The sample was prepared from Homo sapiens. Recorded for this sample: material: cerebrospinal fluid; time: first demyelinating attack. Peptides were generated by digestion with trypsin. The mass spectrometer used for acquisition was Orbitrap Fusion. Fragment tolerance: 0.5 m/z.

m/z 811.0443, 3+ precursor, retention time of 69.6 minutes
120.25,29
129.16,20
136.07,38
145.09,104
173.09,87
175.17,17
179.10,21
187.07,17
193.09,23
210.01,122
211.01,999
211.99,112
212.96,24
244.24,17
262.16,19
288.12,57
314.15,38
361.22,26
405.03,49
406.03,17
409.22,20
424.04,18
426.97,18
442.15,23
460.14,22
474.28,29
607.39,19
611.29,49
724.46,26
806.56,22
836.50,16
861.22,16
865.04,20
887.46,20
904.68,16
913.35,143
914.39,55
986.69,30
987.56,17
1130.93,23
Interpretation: QC(cam)GHQISAC(cam)HRDIYKGVDMR (strong)
Calculated monoisotopic mass: 2430.1103 Da
Error: +0.3 ppm
Explained intensity: 53%
Bonds covered: 5 of 19
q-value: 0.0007
Source protein: Plasma kallikrein (KLKB1, P03952)
Position in protein: 103-122
Peak labels: 136.07 = imm(Y); 145.09 = b2^2; 175.17 = y1; 211.01 = y3^2; 288.12 = y2-18; 611.29 = b5; 724.46 = b6